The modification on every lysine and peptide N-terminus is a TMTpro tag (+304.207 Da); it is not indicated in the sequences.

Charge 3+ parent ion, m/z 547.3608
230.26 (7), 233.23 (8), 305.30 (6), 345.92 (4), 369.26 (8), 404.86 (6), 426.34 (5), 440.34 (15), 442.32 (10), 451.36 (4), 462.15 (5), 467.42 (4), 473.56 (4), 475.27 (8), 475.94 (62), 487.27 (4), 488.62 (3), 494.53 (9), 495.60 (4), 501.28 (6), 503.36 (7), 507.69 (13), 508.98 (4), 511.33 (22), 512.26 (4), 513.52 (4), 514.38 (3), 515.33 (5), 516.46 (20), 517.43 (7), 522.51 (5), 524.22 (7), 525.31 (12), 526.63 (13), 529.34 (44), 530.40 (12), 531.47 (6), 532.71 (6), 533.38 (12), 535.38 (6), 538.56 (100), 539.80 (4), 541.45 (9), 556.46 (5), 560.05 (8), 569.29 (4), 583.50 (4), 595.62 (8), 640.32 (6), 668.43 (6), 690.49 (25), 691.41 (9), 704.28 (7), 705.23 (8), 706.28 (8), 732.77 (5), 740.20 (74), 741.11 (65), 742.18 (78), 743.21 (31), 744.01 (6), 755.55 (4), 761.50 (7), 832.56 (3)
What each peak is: 451.36: y1; 690.49: y4; 345.92: y4++; 761.50: y5; 832.56: y6; 369.26: b1++; 440.34: b3++; 475.94: b4++; 560.05: b6++; 595.62: b7++; 541.45: precursor-H2O+++; 691.41: y4 13C
Top candidate: KAAAPAAK (0.98)
Mods: only the fixed ones | Theoretical neutral mass: 1639.0603 Da | Share of listed intensity explained: 18% | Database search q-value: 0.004 | Precursor neutral mass: 1639.061 Da

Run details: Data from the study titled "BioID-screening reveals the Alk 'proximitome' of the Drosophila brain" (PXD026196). Taxonomy: Drosophila melanogaster. Conditions of this sample: material: larval brain; extract: streptavidin pull-down of biotinylated proteins. Proteins were cut into peptides with trypsin. Fragmentation by CID; spectra measured on Orbitrap Fusion Lumos. Low-resolution MS/MS; allow 0.5 m/z on fragment masses.